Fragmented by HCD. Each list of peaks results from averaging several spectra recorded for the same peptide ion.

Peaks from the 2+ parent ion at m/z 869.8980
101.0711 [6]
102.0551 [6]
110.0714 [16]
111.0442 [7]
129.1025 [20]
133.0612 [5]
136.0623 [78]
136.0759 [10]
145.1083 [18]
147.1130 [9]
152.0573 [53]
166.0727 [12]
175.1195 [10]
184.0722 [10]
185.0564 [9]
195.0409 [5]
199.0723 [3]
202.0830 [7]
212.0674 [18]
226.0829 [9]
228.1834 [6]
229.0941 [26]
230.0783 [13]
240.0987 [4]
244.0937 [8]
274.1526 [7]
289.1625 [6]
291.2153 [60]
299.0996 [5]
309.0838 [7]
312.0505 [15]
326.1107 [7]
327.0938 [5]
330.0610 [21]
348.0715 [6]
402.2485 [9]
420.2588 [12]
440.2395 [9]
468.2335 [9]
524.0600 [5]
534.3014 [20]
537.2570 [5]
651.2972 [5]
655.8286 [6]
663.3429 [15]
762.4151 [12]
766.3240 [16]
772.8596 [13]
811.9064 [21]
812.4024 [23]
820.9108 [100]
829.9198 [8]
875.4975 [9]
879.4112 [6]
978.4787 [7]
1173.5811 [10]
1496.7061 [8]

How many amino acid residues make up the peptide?
Residues: 12.

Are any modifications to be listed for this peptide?
Yes; an iTRAQ 4-plex tag on the N-terminus, phosphorylation on S4 and an iTRAQ 4-plex tag on K12.

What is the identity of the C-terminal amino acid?
K, that is, lysine.

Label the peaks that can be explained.
291.2153 = y1 +K(+144.10) | 420.2588 = y2 +E | 534.3014 = y3 +N | 663.3429 = y4 +E | 762.4151 = y5 +V | 875.4975 = y6 +I | 274.1526 = b1 +(+144.10)-E | 468.2335 = b3 +GH | 402.2485 = y2-H2O | 1173.5811 = y9-H3PO4 | 655.8286 = y10-H3PO4 2+ | 537.2570 = b4-H3PO4 | 651.2972 = b5-H3PO4 | 766.3240 = b6-H3PO4 | 879.4112 = b7-H3PO4 | 978.4787 = b8-H3PO4 | 440.2395 = a3 | 820.9108 = prec-H3PO4 2+ | 202.0830 = ND-CO internal | 226.0829 = EN-H2O internal | 230.0783 = ND internal | 244.0937 = EN internal | 102.0551 = imm. E | 110.0714 = imm. H | 145.1083 = intact tag

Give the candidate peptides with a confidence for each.
  (+144.10)-EGHS(+79.97)NDIVENEK(+144.10)	99%

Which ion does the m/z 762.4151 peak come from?
The peak at m/z 762.4151 comes from y5, that is, the last 5 residues (VENEK), charge 1+.